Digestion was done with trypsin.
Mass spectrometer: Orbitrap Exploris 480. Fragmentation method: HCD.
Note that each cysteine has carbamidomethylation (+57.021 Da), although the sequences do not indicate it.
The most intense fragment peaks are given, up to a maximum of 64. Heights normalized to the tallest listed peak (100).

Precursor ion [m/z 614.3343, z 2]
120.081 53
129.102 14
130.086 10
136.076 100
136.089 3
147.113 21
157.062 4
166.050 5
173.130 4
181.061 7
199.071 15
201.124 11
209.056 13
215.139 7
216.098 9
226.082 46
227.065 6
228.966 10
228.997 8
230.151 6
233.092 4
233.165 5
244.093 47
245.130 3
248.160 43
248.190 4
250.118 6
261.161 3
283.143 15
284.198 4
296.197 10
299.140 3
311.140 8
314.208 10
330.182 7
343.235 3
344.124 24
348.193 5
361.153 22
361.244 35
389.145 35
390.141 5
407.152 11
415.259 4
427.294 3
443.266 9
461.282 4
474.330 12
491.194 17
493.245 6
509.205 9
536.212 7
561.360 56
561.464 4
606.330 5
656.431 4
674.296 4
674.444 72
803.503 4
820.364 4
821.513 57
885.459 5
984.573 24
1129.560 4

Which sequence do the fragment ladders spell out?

The precursor ion at m/z 614.3343 carries charge 2+, so its neutral mass is 1226.654 Da.

Reading the y ions from the C-terminus, with water plus a proton (19.018) as the start:
y1 147.113: +128.095 = K
y2 248.160: +101.047 = T
y3 361.244: +113.084 = L/I
y4 474.330: +113.086 = L/I
y5 561.360: +87.030 = S
y6 674.444: +113.084 = L/I
y7 821.513: +147.069 = F
y8 984.573: +163.060 = Y
Gap from the last y ion to MH+: 243.09 = a gap consistent with D + Q, or E + N, or G + W

b fragments, read from the N-terminus, starting with one proton (1.007):
b2 244.093: +243.086 = a gap consistent with D + Q, or E + N, or G + W
b3 407.152: +163.059 = Y

What the steps support is <gap 243.086>YFLSLLTK; they leave the rest open. Leu and Ile weigh the same, so both are written L.

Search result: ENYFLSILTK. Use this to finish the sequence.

EN weighs 243.086, for the gap of 243.086.
The peptide's calculated mass is 1226.655 Da.

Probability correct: 0.99
Fragment annotation: 120.081 -> imm. F | 129.102 -> y_1-H2O | 130.086 -> y_1-NH3 | 136.076 -> imm. Y | 147.113 -> y_1 | 173.130 -> LS-CO internal | 201.124 -> LS internal | 215.139 -> LT internal | 216.098 -> a_2 | 226.082 -> b_2-H2O | 227.065 -> b_2-NH3 | 230.151 -> y_2-H2O | 233.165 -> FL-CO internal | 244.093 -> b_2 | 248.160 -> y_2 | 261.161 -> FL internal | 283.143 -> YF-CO internal | 296.197 -> LSI-H2O internal | 311.140 -> YF internal | 314.208 -> LSI internal | 330.182 -> FLS-H2O internal | 343.235 -> y_3-H2O | 348.193 -> FLS internal | 361.244 -> y_3 | 389.145 -> b_3-H2O | 407.152 -> b_3 | 427.294 -> LSIL internal | 474.330 -> y_4 | 536.212 -> b_4-H2O | 561.360 -> y_5 | 656.431 -> y_6-H2O | 674.444 -> y_6 | 803.503 -> y_7-H2O | 821.513 -> y_7 | 984.573 -> y_8